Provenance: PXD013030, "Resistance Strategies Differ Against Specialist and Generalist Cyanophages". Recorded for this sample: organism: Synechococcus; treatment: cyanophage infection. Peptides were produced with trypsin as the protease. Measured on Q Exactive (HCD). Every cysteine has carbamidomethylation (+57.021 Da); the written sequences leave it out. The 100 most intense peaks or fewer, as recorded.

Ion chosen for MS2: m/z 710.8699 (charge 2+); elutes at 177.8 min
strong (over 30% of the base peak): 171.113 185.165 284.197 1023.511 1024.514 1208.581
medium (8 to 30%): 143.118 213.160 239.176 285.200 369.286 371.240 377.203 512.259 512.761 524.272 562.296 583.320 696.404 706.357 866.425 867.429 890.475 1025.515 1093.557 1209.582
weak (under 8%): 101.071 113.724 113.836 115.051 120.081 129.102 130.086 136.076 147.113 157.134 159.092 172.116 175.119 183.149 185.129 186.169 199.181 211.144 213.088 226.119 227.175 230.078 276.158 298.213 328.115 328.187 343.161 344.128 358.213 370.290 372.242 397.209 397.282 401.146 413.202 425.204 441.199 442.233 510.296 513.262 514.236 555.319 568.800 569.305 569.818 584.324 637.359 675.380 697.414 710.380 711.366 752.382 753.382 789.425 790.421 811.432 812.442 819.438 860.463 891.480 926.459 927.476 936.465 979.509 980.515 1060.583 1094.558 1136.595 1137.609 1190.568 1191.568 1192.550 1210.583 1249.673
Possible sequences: {"LVDNLNDLFTEK": "99%"}
Theoretical neutral mass: 1419.7246 Da
Explained intensity: 29%
Cleavages seen: 10 of 11
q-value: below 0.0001
Neutral mass: 1419.725 Da
Fragment annotation:
* 147.113 = y1
* 276.158 = y2
* 377.203 = y3
* 524.272 = y4
* 637.359 = y5
* 752.382 = y6
* 866.425 = y7
* 979.509 = y8
* 1093.557 = y9
* 1208.581 = y10
* 213.160 = b2
* 328.187 = b3
* 442.233 = b4
* 555.319 = b5
* 129.102 = y1-H2O
* 130.086 = y1-NH3
* 1190.568 = y10-H2O
* 425.204 = b4-NH3
* 185.165 = a2
* 343.161 = internal DNL
* 120.081 = imm F
* 186.169 = a2+i
* 753.382 = y6+i
* 867.429 = y7+i
* 980.515 = y8+i
* 1094.558 = y9+i
* 1209.582 = y10+i
* 1210.583 = y10+2i
Probable second peptide in the scan: VALLPDDLPDPVR [z=2] - b2 171.113, y1 175.119, b3 284.197, y3 371.240, b4 397.282, y5 583.320, y6 696.404, y7 811.432, y8 926.459, y9 1023.511, y10 1136.595, y11 1249.673